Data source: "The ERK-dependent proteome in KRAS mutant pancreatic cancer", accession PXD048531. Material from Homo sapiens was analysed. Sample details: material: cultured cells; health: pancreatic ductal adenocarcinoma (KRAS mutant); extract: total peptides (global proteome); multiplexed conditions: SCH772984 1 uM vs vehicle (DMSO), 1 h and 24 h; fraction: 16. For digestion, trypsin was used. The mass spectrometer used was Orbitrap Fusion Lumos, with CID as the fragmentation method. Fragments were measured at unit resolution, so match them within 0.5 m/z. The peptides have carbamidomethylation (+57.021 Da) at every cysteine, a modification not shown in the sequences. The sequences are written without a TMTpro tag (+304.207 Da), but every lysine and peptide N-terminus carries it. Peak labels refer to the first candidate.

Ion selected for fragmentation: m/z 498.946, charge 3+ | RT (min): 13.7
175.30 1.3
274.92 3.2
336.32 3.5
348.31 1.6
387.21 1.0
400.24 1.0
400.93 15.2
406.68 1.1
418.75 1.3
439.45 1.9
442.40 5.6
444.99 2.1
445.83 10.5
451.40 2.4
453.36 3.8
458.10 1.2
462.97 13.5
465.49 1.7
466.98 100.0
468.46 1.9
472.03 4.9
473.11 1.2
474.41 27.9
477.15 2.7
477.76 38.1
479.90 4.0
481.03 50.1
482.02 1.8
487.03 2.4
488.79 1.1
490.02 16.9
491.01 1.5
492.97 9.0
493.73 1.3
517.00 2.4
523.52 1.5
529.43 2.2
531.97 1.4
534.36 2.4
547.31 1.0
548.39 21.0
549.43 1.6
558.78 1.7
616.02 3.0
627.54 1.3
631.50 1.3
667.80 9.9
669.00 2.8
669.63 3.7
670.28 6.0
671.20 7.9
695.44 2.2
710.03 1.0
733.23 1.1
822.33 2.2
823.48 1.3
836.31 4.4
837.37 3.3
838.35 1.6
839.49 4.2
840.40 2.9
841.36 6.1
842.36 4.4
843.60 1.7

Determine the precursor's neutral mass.
Applying (m/z − 1.00728) × 3 yields 1493.816 Da.

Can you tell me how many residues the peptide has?
Peptide length = 8 residues.

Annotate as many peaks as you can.
- y2, 548.39
- y3, 695.44
- y5^2, 481.03
- b2, 462.97
- b3, 534.36
- b4, 671.20
- b4^2, 336.32
- b5^2, 400.93
- b6^2, 474.41
- prec-H2O^3, 492.97
- y2 13C, 549.43

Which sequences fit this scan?
  GTAHEM[Oxidation]PK 95%

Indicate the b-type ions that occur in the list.
b2, b3, b4, b5 and b6.

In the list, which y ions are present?
y2, y3 and y5.

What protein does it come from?
Kinesin-like protein KIF3B (KIF3B, O15066), residues 48 to 55.

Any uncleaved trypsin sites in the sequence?
Zero.